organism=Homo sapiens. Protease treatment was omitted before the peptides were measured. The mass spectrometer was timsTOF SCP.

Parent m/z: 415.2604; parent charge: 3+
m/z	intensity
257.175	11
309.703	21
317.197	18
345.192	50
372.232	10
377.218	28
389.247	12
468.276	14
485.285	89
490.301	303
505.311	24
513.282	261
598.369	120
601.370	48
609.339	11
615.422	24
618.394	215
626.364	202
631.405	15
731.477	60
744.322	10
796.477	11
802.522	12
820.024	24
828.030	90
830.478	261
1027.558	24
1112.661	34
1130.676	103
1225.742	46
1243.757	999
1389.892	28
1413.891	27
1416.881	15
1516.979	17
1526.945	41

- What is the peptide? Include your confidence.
  RTSPALKTTRL
How sure: 99%
Other possibilities: none

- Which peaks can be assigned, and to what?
  389.25 → y3 +TRL
490.30 → y4 +T
618.39 → y5 +K
309.70 → y5²⁺
731.48 → y6 +L
802.52 → y7 +A
345.19 → b3 +RTS
513.28 → b5 +PA
626.36 → b6 +L
1112.66 → b10
372.23 → y3-NH3
601.37 → y5-NH3
485.29 → y9-NH3²⁺
609.34 → b6-NH3
317.20 → a3
598.37 → a6
1243.76 → prec

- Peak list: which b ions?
  b3, b5, b6 and b10.

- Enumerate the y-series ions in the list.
  y3, y4, y5, y6 and y7.

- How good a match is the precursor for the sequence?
  From the calculated m/z, 415.2542, an error of +14.9 ppm follows.